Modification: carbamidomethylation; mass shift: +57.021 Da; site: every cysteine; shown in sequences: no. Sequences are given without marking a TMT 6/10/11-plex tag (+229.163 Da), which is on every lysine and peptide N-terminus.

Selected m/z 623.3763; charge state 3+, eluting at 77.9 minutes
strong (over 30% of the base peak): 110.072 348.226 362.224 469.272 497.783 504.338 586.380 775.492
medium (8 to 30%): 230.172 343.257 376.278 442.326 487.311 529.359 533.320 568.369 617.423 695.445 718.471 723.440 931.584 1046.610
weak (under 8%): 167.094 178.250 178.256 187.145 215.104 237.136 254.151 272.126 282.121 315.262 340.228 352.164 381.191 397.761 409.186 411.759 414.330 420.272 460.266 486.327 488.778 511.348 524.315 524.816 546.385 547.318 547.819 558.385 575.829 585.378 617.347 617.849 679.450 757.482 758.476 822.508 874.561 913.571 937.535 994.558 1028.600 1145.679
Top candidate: LVSGHVDGVGTIQK 99%
Mods: only the fixed ones
Chemical formula: C77[13C]8H144N20[15N]2O24
Calculated mass: 1867.0933 Da
Precursor mass error: +7.4 ppm
Taxon: Desulfitobacterium hafniense
Ions assigned:
imm(H): 110.072
int VD: 215.104
cleaved tag: 230.172
int HV: 237.136
int VDG: 272.126
int SGH: 282.121
a1: 315.262
b1: 343.257
int HVD: 352.164
b5++: 362.224
y1: 376.278
int VSGH: 381.191
int GHVD: 409.186
b6++: 411.759
a2: 414.330
b2: 442.326
b7-H2O++: 460.266
b7++: 469.272
y2-H2O: 486.327
y2-NH3: 487.311
b8-H2O++: 488.778
b8++: 497.783
y2: 504.338
b3-H2O: 511.348
b3: 529.359
b9++: 547.318
b9++ isotope: 547.819
a4: 558.385
b4-H2O: 568.369
b10++: 575.829
b4: 586.380
b11-H2O++: 617.347
y3: 617.423
b11-H2O++ isotope: 617.849
a5: 695.445
y4: 718.471
b5: 723.440
y5-H2O: 757.482
y5: 775.492
b6: 822.508
y6: 874.561
y7-H2O: 913.571
y7: 931.584
b7: 937.535
b8: 994.558
y8-H2O: 1028.600
y8: 1046.610
y9: 1145.679

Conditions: Species sampled: Desulfitobacterium hafniense DCB-2. Recorded for this sample: strain: DCB-2; material: cells; extract: OFF-Gel peptide fraction; fraction: 09. Digestion enzyme: trypsin. Instrument used: Orbitrap Fusion Lumos. Fragmentation used: HCD.